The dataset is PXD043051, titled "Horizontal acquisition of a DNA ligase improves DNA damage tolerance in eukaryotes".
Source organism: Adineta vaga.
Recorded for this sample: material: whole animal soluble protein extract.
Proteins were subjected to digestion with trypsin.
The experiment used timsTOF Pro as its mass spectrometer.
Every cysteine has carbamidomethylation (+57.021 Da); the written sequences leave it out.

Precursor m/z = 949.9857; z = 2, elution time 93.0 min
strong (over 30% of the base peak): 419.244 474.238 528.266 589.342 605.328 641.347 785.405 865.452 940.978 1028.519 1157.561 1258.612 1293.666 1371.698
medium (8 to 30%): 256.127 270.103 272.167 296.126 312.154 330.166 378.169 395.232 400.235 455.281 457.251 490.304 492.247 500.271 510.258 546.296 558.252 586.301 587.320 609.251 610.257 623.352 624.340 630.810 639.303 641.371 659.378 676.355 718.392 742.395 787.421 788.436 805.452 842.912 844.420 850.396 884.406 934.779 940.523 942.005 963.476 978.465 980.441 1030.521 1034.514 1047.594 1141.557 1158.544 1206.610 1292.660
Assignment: LTDPTLTEYFEGIFPR 50%; LTDPTLTEYFEGLFPR 50%
The I/L forms fit the peaks equally well.
Ions assigned (top candidate): 272.167 (y2), 312.154 (b3-18), 330.166 (b3), 419.244 (y3), 500.271 (a5), 510.258 (b5-18), 528.266 (b5), 589.342 (y5), 623.352 (b6-18), 641.347 (b6), 718.392 (y6), 742.395 (b7), 785.405 (y13(2+)), 842.912 (y14(2+)), 865.452 (y7), 940.978 (parent-18(2+)), 1028.519 (y8), 1034.514 (b9), 1157.561 (y9), 1258.612 (y10), 1371.698 (y11)
Probably co-isolated: TATFAISILQQLDMESK/2 at m/z 948.49, with 492.247 (b5), 605.328 (b6), 609.251 (y5), 850.396 (y7)